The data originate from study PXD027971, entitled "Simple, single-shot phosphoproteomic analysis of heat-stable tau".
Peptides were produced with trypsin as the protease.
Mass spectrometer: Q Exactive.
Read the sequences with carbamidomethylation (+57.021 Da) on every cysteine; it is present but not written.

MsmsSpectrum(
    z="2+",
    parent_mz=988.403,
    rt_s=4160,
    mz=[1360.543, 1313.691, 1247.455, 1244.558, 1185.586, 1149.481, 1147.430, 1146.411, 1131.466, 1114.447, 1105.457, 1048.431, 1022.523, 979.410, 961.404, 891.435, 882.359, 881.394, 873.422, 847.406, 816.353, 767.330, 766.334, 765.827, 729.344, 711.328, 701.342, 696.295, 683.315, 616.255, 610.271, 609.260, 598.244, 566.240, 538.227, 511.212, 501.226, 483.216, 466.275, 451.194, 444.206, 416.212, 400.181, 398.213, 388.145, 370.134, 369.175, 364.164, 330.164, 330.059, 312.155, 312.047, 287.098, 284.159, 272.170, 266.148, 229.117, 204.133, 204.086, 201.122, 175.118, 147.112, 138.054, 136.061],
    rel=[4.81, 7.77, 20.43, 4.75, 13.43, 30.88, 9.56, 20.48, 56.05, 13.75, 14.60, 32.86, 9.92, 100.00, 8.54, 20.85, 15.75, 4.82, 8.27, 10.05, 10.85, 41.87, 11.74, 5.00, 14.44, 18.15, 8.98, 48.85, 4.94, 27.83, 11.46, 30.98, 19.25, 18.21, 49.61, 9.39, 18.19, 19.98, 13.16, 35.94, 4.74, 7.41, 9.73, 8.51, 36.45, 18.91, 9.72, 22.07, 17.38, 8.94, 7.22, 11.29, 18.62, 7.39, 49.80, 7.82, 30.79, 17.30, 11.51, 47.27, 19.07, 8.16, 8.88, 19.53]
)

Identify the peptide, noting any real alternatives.
DLTGGGDLTS[+79.9663]PDASASSCGK
Probability: 99%
Could also be: none

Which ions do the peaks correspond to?
979.41 -> y10 | 538.23 -> y5 | 696.30 -> y7 | 201.12 -> a2 | 767.33 -> y8 | 451.19 -> y4 | 1048.43 -> y11-H3PO4 | 609.26 -> y6 | 1149.48 -> y12-H3PO4 | 229.12 -> b2 | 616.26 -> b7 | 364.16 -> y3 | 1146.41 -> y11 | 1247.46 -> y12 | 483.22 -> b6-H2O | 598.24 -> b7-H2O | 287.10 -> GGGD internal | 501.23 -> b6 | 711.33 -> b8-H2O | 330.16 -> b3 | 204.13 -> y2 | 882.36 -> y9 | 729.34 -> b8 | 369.18 -> b4-H2O | 701.34 -> a8 | 961.40 -> y10-H2O | 147.11 -> y1 | 416.21 -> a5 | 312.16 -> b3-H2O | 1360.54 -> y13 | 444.21 -> b5

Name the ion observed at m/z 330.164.
What appears at m/z 330.164 is b3, namely the first 3 residues (DLT), charge 1+.

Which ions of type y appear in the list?
y1, y2, y3, y4, y5, y6, y7, y8, y9, y10, y11, y12 and y13.

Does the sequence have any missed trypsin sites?
Zero missed sites.

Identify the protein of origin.
Neurabin-1 (Ppp1r9a, O35867, Rattus norvegicus), residues 363 to 382.